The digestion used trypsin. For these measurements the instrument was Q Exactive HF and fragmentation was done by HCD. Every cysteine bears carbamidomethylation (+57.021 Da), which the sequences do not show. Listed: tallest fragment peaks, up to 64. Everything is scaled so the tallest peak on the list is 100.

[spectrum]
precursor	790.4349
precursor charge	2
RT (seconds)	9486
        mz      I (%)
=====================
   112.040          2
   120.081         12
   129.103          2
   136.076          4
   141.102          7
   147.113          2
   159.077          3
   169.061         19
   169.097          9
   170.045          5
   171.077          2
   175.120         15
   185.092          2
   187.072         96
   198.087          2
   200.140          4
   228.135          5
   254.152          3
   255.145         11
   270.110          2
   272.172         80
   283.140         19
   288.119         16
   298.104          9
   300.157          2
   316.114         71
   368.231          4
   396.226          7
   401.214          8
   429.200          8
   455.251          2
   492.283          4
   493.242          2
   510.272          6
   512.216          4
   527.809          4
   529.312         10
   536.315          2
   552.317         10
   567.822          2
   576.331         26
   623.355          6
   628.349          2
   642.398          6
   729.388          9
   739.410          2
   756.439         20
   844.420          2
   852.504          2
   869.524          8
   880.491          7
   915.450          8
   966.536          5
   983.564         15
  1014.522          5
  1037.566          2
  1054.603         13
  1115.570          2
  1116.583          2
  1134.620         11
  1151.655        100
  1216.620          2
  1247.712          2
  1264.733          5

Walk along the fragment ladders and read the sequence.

The precursor sits at m/z 790.4349 with charge 2+, so the neutral mass is 1578.855 Da.

y series, C-terminal residue first, counted from water plus a proton (19.018):
y1 175.120: +156.102 = R
y2 272.172: +97.052 = P
y3 401.214: +129.042 = E
y4 529.312: +128.098 = K
y5 642.398: +113.086 = L/I
y6 756.439: +114.041 = N
y7 869.524: +113.085 = L/I
y8 983.564: +114.040 = N
y9 1054.603: +71.039 = A
y10 1151.655: +97.052 = P
y11 1264.733: +113.078 = L/I
The last y ion falls 315.13 short of MH+, which corresponds to a gap that may be E + W (this step gives no order)

The b-ion series, read from the N-terminus, with a start of 1.007 (one proton):
b ion 187.072: +186.065 = a gap that may be W, or A + D, or E + G (this step gives no order)
b ion 316.114: +129.042 = E
b ion 429.200: +113.086 = L/I

Together the steps give (186.065 Da)ELPANLNLKEPR, with each open stretch written as its mass. Read L as L or I.

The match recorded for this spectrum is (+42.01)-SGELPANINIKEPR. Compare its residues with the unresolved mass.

(+42.01)-SG weighs 186.064, for the gap of 186.065.
Whole peptide: calculated 1578.837 Da, measured 1578.855.

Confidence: firm, 99%
Ion assignments:
141.102 → internal PA-CO
159.077 → a2
169.061 → b2-H2O
169.097 → internal PA
175.120 → y1
187.072 → b2
200.140 → internal NI-CO
228.135 → internal NI
255.145 → y2-NH3
272.172 → y2
283.140 → internal PAN
288.119 → a3
298.104 → b3-H2O
300.157 → internal GEL
316.114 → b3
396.226 → internal LPAN
401.214 → y3
429.200 → b4
492.283 → y8++
510.272 → internal PANIN
527.809 → y9++
529.312 → y4
567.822 → y10-NH3++
576.331 → y10++
623.355 → internal PANINI
642.398 → y5
739.410 → y6-NH3
756.439 → y6
852.504 → y7-NH3
869.524 → y7
966.536 → y8-NH3
983.564 → y8
1037.566 → y9-NH3
1054.603 → y9
1134.620 → y10-NH3
1151.655 → y10
1247.712 → y11-NH3
1264.733 → y11